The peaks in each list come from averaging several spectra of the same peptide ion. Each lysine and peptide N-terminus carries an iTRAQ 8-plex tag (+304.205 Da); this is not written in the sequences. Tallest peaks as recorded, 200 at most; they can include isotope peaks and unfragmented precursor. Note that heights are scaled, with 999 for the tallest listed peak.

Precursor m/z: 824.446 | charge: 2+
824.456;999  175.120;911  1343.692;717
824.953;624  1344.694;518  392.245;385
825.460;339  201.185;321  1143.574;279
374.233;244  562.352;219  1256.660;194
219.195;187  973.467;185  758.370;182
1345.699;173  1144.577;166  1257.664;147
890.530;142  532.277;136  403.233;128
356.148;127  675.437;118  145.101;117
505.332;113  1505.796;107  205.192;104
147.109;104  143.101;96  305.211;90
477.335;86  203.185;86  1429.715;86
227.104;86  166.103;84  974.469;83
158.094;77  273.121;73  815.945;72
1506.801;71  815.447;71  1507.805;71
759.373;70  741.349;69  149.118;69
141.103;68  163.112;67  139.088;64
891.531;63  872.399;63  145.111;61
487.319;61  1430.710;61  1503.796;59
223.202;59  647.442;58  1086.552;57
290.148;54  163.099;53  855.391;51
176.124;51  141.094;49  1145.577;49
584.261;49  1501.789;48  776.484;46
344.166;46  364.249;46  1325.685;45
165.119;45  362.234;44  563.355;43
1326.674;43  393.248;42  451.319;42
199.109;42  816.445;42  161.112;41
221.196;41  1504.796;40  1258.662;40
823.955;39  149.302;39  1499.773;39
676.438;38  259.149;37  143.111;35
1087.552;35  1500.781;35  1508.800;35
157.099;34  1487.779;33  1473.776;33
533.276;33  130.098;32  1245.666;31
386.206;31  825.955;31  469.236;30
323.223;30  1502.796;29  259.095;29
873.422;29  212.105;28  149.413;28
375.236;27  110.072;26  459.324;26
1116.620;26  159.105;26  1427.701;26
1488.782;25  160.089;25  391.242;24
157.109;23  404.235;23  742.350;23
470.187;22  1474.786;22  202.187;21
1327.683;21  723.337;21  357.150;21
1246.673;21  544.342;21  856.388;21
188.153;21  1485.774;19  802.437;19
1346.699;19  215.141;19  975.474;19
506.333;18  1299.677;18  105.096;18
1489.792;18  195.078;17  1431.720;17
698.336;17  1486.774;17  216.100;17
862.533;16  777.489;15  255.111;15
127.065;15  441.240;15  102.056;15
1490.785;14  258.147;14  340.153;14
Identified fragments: y1 +R (175.120), y2 +D (290.148), y3 +I (403.233), y4 +E (532.277), y6 +PE (758.370), y8 +TN (973.467), y9 +I (1086.552), y10 +G (1143.574), y11 +L (1256.660), b1 +S (392.245), b2 +L (505.332), b3 +G (562.352), b4 +I (675.437), b5 +T (776.484), b6 +N (890.530), b8 +PE (1116.620), b9 +E (1245.666), b11 +ID (1473.776), y1-H2O (157.109), y1-NH3 (158.094), y2-NH3 (273.121), y3-NH3 (386.206), y6-NH3 (741.349), y7-NH3 (855.391), b2-H2O (487.319), b3-H2O (544.342), a1 (364.249), a2 (477.335), a4 (647.442), a6 (862.533), precursor-H2O++ (815.447), precursor++ (824.456), internal PE-CO (199.109), internal NP (212.105), internal IT (215.141), internal TN (216.100), internal PE (227.104), internal EE (259.095), internal PEE (356.148), internal PEEI (469.236), internal NPEE (470.187), internal PEEID (584.261), immonium E (102.056), cleaved tag (305.211), y1 isotope (176.124), internal PEE isotope (357.150), b1 isotope (393.248), y3 isotope (404.235), b2 isotope (506.333), y4 isotope (533.276), b3 isotope (563.355), b4 isotope (676.438), y6-NH3 isotope (742.350), y6 isotope (759.373), b5 isotope (777.489), precursor-H2O++ isotope (815.945), precursor-H2O++ 2nd isotope (816.445), precursor++ isotope (824.953), precursor++ 2nd isotope (825.460), precursor++ 3rd isotope (825.955), y7-NH3 isotope (856.388), b6 isotope (891.531), y8 isotope (974.469), y8 2nd isotope (975.474), y9 isotope (1087.552), y10 isotope (1144.577), y10 2nd isotope (1145.577), b9 isotope (1246.673), y11 isotope (1257.664), y11 2nd isotope (1258.662), b11 isotope (1474.786)
Ranked matches:
1) SLGITNPEEIDR | 99%
Calculated monoisotopic mass: 1646.8782 Da
Taxon: Escherichia coli
Order not shown by the fragments: P7-E8

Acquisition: Derived from Escherichia coli. Fragmentation used: HCD.